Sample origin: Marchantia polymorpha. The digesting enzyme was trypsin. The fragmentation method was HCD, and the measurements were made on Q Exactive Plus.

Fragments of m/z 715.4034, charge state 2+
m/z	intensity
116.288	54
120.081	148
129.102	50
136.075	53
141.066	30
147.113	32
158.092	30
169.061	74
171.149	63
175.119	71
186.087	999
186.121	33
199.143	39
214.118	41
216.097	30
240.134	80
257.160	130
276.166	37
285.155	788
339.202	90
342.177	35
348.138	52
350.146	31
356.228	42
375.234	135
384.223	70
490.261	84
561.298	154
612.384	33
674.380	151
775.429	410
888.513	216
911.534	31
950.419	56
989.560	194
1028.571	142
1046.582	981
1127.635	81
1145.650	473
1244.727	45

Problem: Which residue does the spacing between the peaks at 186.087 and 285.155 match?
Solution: Peak-to-peak difference 99.068; matches valine (V), residue mass 99.068.

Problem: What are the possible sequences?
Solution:
1. ANVVGTLTLADVTR	99%

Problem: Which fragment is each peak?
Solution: a2 (158.092); b2-NH3 (169.061); internal VV-CO (171.149); y1 (175.119); b2 (186.087); internal VV (199.143); internal NV (214.118); a3 (257.160); y2 (276.166); b3 (285.155); a4 (356.228); y3 (375.234); b4 (384.223); y4 (490.261); y5 (561.298); y6 (674.380); y7 (775.429); y8 (888.513); y9 (989.560); y10-H2O (1028.571); y10 (1046.582); y11-H2O (1127.635); y11 (1145.650); y12 (1244.727)

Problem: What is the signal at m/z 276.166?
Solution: What appears at m/z 276.166 is y2, namely the last 2 residues (TR), charge 1+.

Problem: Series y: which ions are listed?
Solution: y1, y2, y3, y4, y5, y6, y7, y8, y9, y10, y11 and y12.

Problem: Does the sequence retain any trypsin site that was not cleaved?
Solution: Zero missed sites.

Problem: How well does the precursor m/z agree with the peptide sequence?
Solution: Taking 715.4041 as the calculated m/z, the error equals -1.0 ppm.